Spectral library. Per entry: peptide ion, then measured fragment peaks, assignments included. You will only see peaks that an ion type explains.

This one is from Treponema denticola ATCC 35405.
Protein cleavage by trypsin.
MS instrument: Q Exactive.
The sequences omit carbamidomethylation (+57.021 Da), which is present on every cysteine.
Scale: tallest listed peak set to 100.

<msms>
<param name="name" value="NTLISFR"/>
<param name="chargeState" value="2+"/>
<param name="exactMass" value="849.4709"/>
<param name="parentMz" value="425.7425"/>
<peakList>
  <Peak mass_to_charge="120.081" y="98" label="imm. F"/>
  <Peak mass_to_charge="158.092" y="23" label="y1-NH3"/>
  <Peak mass_to_charge="173.129" y="11" label="internal IS-CO"/>
  <Peak mass_to_charge="175.119" y="70" label="y1"/>
  <Peak mass_to_charge="183.113" y="5" label="internal IS-H2O"/>
  <Peak mass_to_charge="187.144" y="19" label="internal TL-CO"/>
  <Peak mass_to_charge="188.103" y="37" label="a2"/>
  <Peak mass_to_charge="197.128" y="16" label="internal TL-H2O"/>
  <Peak mass_to_charge="198.087" y="24" label="b2-H2O"/>
  <Peak mass_to_charge="199.180" y="30" label="internal LI-CO"/>
  <Peak mass_to_charge="201.123" y="11" label="internal IS"/>
  <Peak mass_to_charge="207.113" y="23" label="internal SF-CO"/>
  <Peak mass_to_charge="215.139" y="18" label="internal TL"/>
  <Peak mass_to_charge="216.098" y="24" label="b2"/>
  <Peak mass_to_charge="227.175" y="19" label="internal LI"/>
  <Peak mass_to_charge="235.107" y="16" label="internal SF"/>
  <Peak mass_to_charge="305.160" y="26" label="y2-NH3"/>
  <Peak mass_to_charge="311.172" y="9" label="b3-H2O"/>
  <Peak mass_to_charge="322.187" y="17" label="y2"/>
  <Peak mass_to_charge="329.182" y="55" label="b3"/>
  <Peak mass_to_charge="392.193" y="20" label="y3-NH3"/>
  <Peak mass_to_charge="409.219" y="72" label="y3"/>
  <Peak mass_to_charge="504.294" y="6" label="y4-H2O"/>
  <Peak mass_to_charge="505.278" y="8" label="y4-NH3"/>
  <Peak mass_to_charge="522.304" y="100" label="y4"/>
  <Peak mass_to_charge="635.388" y="58" label="y5"/>
</peakList>
</msms>
How sure: 0.99

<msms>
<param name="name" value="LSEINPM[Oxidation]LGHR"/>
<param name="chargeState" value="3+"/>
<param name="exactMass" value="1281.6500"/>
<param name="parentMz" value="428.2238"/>
<peakList>
  <Peak mass_to_charge="158.093" y="6" label="y1-NH3"/>
  <Peak mass_to_charge="173.129" y="30" label="a2"/>
  <Peak mass_to_charge="175.119" y="48" label="y1"/>
  <Peak mass_to_charge="183.113" y="17" label="b2-H2O"/>
  <Peak mass_to_charge="201.123" y="15" label="b2"/>
  <Peak mass_to_charge="308.171" y="2" label="internal LGH"/>
  <Peak mass_to_charge="330.165" y="12" label="b3"/>
  <Peak mass_to_charge="331.690" y="28" label="y6-CH4SO++"/>
  <Peak mass_to_charge="352.171" y="3" label="y3-NH3"/>
  <Peak mass_to_charge="363.689" y="37" label="y6++"/>
  <Peak mass_to_charge="369.199" y="35" label="y3"/>
  <Peak mass_to_charge="444.210" y="3" label="internal SEIN"/>
  <Peak mass_to_charge="465.257" y="3" label="y4-NH3"/>
  <Peak mass_to_charge="482.284" y="46" label="y4"/>
  <Peak mass_to_charge="565.320" y="22" label="y5-CH4SO"/>
  <Peak mass_to_charge="629.321" y="11" label="y5"/>
  <Peak mass_to_charge="662.374" y="100" label="y6-CH4SO"/>
  <Peak mass_to_charge="726.373" y="42" label="y6"/>
  <Peak mass_to_charge="776.415" y="39" label="y7-CH4SO"/>
  <Peak mass_to_charge="840.412" y="12" label="y7"/>
  <Peak mass_to_charge="889.501" y="7" label="y8-CH4SO"/>
</peakList>
</msms>
How sure: 0.99

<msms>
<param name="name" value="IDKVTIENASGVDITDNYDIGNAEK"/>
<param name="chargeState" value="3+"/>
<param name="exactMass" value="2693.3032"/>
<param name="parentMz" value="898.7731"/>
<peakList>
  <Peak mass_to_charge="129.102" y="98" label="y1-H2O"/>
  <Peak mass_to_charge="130.086" y="21" label="y1-NH3"/>
  <Peak mass_to_charge="136.076" y="32" label="imm. Y"/>
  <Peak mass_to_charge="147.113" y="37" label="y1"/>
  <Peak mass_to_charge="157.098" y="11" label="internal GV"/>
  <Peak mass_to_charge="186.088" y="10" label="internal NA"/>
  <Peak mass_to_charge="187.144" y="16" label="internal TI-CO"/>
  <Peak mass_to_charge="197.129" y="11" label="internal TI-H2O"/>
  <Peak mass_to_charge="201.124" y="45" label="a2"/>
  <Peak mass_to_charge="215.102" y="14" label="internal VD"/>
  <Peak mass_to_charge="215.139" y="26" label="internal TI"/>
  <Peak mass_to_charge="217.082" y="12" label="internal TD"/>
  <Peak mass_to_charge="229.118" y="22" label="b2"/>
  <Peak mass_to_charge="230.078" y="12" label="internal DN"/>
  <Peak mass_to_charge="244.129" y="24" label="internal DK"/>
  <Peak mass_to_charge="258.145" y="22" label="y2-H2O"/>
  <Peak mass_to_charge="272.124" y="17" label="internal GVD"/>
  <Peak mass_to_charge="276.155" y="16" label="y2"/>
  <Peak mass_to_charge="278.114" y="10" label="internal NY"/>
  <Peak mass_to_charge="315.131" y="10" label="internal ENA"/>
  <Peak mass_to_charge="330.168" y="11" label="y3-NH3"/>
  <Peak mass_to_charge="331.126" y="12" label="internal TDN"/>
  <Peak mass_to_charge="347.192" y="21" label="y3"/>
  <Peak mass_to_charge="357.216" y="20" label="b3"/>
  <Peak mass_to_charge="359.156" y="24" label="internal SGVD"/>
  <Peak mass_to_charge="393.137" y="11" label="internal DNY"/>
  <Peak mass_to_charge="438.275" y="15" label="b4-H2O"/>
  <Peak mass_to_charge="456.283" y="28" label="b4"/>
  <Peak mass_to_charge="461.236" y="20" label="y4"/>
  <Peak mass_to_charge="518.257" y="100" label="y5"/>
  <Peak mass_to_charge="539.322" y="13" label="b5-H2O"/>
  <Peak mass_to_charge="557.331" y="23" label="b5"/>
  <Peak mass_to_charge="631.341" y="74" label="y6"/>
  <Peak mass_to_charge="652.404" y="13" label="b6-H2O"/>
  <Peak mass_to_charge="670.413" y="20" label="b6"/>
  <Peak mass_to_charge="746.368" y="56" label="y7"/>
  <Peak mass_to_charge="799.458" y="12" label="b7"/>
  <Peak mass_to_charge="909.432" y="28" label="y8"/>
  <Peak mass_to_charge="1023.475" y="26" label="y9"/>
  <Peak mass_to_charge="1128.589" y="11" label="b11"/>
  <Peak mass_to_charge="1138.504" y="31" label="y10"/>
  <Peak mass_to_charge="1239.549" y="63" label="y11"/>
  <Peak mass_to_charge="1342.688" y="25" label="b13"/>
  <Peak mass_to_charge="1467.657" y="15" label="y13"/>
</peakList>
</msms>
How sure: 0.99

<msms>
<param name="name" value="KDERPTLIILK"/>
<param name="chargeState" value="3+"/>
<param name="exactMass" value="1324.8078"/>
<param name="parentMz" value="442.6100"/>
<peakList>
  <Peak mass_to_charge="129.102" y="100" label="y1-H2O"/>
  <Peak mass_to_charge="130.086" y="75" label="y1-NH3"/>
  <Peak mass_to_charge="147.113" y="76" label="y1"/>
  <Peak mass_to_charge="242.187" y="8" label="y2-H2O"/>
  <Peak mass_to_charge="256.626" y="3" label="b4-NH3++"/>
  <Peak mass_to_charge="260.197" y="27" label="y2"/>
  <Peak mass_to_charge="312.193" y="4" label="internal PTL"/>
  <Peak mass_to_charge="373.279" y="4" label="y3"/>
  <Peak mass_to_charge="411.730" y="3" label="b7-H2O++"/>
  <Peak mass_to_charge="412.219" y="20" label="b7-NH3++"/>
  <Peak mass_to_charge="420.733" y="14" label="b7++"/>
  <Peak mass_to_charge="468.762" y="8" label="b8-NH3++"/>
  <Peak mass_to_charge="477.273" y="15" label="b8++"/>
  <Peak mass_to_charge="529.274" y="3" label="b4"/>
  <Peak mass_to_charge="541.850" y="4" label="y9++"/>
  <Peak mass_to_charge="599.363" y="8" label="y10++"/>
  <Peak mass_to_charge="812.460" y="14" label="a7"/>
  <Peak mass_to_charge="840.456" y="22" label="b7"/>
  <Peak mass_to_charge="925.544" y="17" label="a8"/>
  <Peak mass_to_charge="936.506" y="18" label="b8-NH3"/>
  <Peak mass_to_charge="953.535" y="25" label="b8"/>
</peakList>
</msms>
How sure: 0.99

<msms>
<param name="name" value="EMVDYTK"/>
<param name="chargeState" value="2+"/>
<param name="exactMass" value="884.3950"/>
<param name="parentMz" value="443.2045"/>
<peakList>
  <Peak mass_to_charge="129.102" y="58" label="y1-H2O"/>
  <Peak mass_to_charge="130.086" y="46" label="y1-NH3"/>
  <Peak mass_to_charge="136.076" y="73" label="imm. Y"/>
  <Peak mass_to_charge="147.113" y="69" label="y1"/>
  <Peak mass_to_charge="187.108" y="11" label="internal VD-CO"/>
  <Peak mass_to_charge="215.103" y="20" label="internal VD"/>
  <Peak mass_to_charge="230.150" y="26" label="y2-H2O"/>
  <Peak mass_to_charge="233.095" y="34" label="a2"/>
  <Peak mass_to_charge="237.123" y="13" label="internal YT-CO"/>
  <Peak mass_to_charge="243.080" y="11" label="b2-H2O"/>
  <Peak mass_to_charge="248.160" y="100" label="y2"/>
  <Peak mass_to_charge="251.103" y="44" label="internal DY-CO"/>
  <Peak mass_to_charge="261.089" y="7" label="b2"/>
  <Peak mass_to_charge="265.118" y="13" label="internal YT"/>
  <Peak mass_to_charge="279.097" y="24" label="internal DY"/>
  <Peak mass_to_charge="342.151" y="3" label="b3-H2O"/>
  <Peak mass_to_charge="346.144" y="5" label="internal MVD"/>
  <Peak mass_to_charge="362.134" y="6" label="internal DYT-H2O"/>
  <Peak mass_to_charge="378.165" y="10" label="internal VDY"/>
  <Peak mass_to_charge="380.146" y="12" label="internal DYT"/>
  <Peak mass_to_charge="393.211" y="9" label="y3-H2O"/>
  <Peak mass_to_charge="411.223" y="48" label="y3"/>
  <Peak mass_to_charge="479.212" y="5" label="internal VDYT"/>
  <Peak mass_to_charge="508.240" y="8" label="y4-H2O"/>
  <Peak mass_to_charge="509.225" y="6" label="y4-NH3"/>
  <Peak mass_to_charge="526.252" y="61" label="y4"/>
  <Peak mass_to_charge="607.305" y="4" label="y5-H2O"/>
  <Peak mass_to_charge="625.319" y="37" label="y5"/>
</peakList>
</msms>
How sure: 0.99

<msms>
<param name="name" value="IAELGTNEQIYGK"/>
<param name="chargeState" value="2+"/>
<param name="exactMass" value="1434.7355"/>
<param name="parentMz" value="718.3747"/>
<peakList>
  <Peak mass_to_charge="129.102" y="62" label="y1-H2O"/>
  <Peak mass_to_charge="130.086" y="17" label="y1-NH3"/>
  <Peak mass_to_charge="136.076" y="17" label="imm. Y"/>
  <Peak mass_to_charge="147.113" y="28" label="y1"/>
  <Peak mass_to_charge="157.134" y="62" label="a2"/>
  <Peak mass_to_charge="185.128" y="100" label="b2"/>
  <Peak mass_to_charge="204.134" y="37" label="y2"/>
  <Peak mass_to_charge="286.176" y="7" label="a3"/>
  <Peak mass_to_charge="314.171" y="50" label="b3"/>
  <Peak mass_to_charge="367.197" y="46" label="y3"/>
  <Peak mass_to_charge="372.151" y="16" label="internal NEQ"/>
  <Peak mass_to_charge="402.160" y="9" label="internal GTNE"/>
  <Peak mass_to_charge="473.202" y="14" label="internal TNEQ"/>
  <Peak mass_to_charge="480.281" y="19" label="y4"/>
  <Peak mass_to_charge="851.426" y="8" label="y7"/>
  <Peak mass_to_charge="952.477" y="6" label="y8"/>
  <Peak mass_to_charge="1009.494" y="26" label="y9"/>
  <Peak mass_to_charge="1122.580" y="9" label="y10"/>
</peakList>
</msms>
How sure: 0.99